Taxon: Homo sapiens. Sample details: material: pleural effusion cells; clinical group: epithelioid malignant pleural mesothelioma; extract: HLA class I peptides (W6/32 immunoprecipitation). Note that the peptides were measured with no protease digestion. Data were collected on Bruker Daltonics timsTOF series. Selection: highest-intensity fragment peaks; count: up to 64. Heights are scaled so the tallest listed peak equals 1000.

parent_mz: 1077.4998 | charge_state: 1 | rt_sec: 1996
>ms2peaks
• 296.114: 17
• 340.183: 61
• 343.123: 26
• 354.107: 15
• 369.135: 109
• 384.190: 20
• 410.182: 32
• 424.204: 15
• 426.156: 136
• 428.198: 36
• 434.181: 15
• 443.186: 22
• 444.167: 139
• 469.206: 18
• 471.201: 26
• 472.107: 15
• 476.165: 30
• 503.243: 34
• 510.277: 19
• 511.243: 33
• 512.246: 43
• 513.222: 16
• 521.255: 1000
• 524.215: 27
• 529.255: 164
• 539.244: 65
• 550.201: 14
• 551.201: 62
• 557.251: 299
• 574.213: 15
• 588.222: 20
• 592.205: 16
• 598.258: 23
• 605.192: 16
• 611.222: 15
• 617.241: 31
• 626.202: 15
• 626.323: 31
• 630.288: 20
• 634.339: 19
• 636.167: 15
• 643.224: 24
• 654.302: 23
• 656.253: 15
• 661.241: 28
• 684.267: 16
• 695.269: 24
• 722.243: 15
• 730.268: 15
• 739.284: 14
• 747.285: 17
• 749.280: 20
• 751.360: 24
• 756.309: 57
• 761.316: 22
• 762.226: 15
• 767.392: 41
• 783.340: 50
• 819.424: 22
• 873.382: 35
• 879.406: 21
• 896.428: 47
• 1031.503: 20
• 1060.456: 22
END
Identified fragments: 424.204 y3, 521.255 y4, 634.339 y5, 819.424 y7, 444.167 b4, 557.251 b5, 654.302 b6, 767.392 b7, 896.428 b8, 503.243 y4-H2O, 426.156 b4-H2O, 539.244 b5-H2O, 879.406 b8-NH3, 529.255 a5, 340.183 int(PLE)
Rank 1: EEQGIPLEY
Confidence: confident
PTMs: none
Elemental formula: C48H72N10O18
Calculated mass: 1076.5026 Da
Mass error: -9.4 ppm
Bond coverage: 6 of 8
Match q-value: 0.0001
Neutral mass: 1076.493 Da
Residues the ladder does not order: Q3-G4